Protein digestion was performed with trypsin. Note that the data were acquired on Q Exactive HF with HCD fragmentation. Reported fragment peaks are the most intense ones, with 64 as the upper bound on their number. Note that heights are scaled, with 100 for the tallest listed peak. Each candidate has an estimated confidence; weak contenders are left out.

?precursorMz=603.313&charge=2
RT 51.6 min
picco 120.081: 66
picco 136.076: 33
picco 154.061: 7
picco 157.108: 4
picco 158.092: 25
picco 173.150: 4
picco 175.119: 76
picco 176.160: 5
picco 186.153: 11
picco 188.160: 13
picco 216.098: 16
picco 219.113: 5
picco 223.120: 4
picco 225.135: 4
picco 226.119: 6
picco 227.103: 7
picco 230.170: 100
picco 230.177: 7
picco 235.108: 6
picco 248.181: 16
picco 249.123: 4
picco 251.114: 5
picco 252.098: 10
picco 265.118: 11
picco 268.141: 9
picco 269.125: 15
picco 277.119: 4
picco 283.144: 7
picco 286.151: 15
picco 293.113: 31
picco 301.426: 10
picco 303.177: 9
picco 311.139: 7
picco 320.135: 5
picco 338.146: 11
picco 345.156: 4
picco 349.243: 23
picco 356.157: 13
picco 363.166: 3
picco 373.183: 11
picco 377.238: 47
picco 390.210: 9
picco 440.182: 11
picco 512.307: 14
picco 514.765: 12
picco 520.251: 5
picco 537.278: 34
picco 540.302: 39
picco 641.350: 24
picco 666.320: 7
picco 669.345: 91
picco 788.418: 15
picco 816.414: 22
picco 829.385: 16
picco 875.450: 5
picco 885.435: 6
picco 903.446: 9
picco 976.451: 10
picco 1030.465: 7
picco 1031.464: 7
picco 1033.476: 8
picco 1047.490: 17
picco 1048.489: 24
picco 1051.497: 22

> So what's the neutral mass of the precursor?
1204.611 Da. Working: subtract the proton mass 1.00728 from the m/z, then multiply by 2.

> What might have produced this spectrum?
#1 [TMT6plex]-FYEFSQR (prob. 0.99)

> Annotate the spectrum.
Imm-F 120.08 | Imm-Y 136.08 | y1-H2O 157.11 | y1-NH3 158.09 | y1 175.12 | internal SQ 216.10 | tag ion 230.17 | internal FS 235.11 | internal EF-CO 249.12 | internal YE-CO 265.12 | internal EF 277.12 | y2-NH3 286.15 | internal YE 293.11 | y2 303.18 | internal FSQ-H2O 345.16 | a1 349.24 | internal FSQ 363.17 | y3-NH3 373.18 | b1 377.24 | y3 390.21 | internal YEF 440.18 | a2 512.31 | y4-NH3 520.25 | y4 537.28 | b2 540.30 | a3 641.35 | y5 666.32 | b3 669.35 | a4 788.42 | b4 816.41 | y6 829.39 | a5 875.45 | b5-H2O 885.44 | b5 903.45

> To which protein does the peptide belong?
CYFIP-related Rac1 interactor B (Cyrib, Q921M7), residues 93 to 99.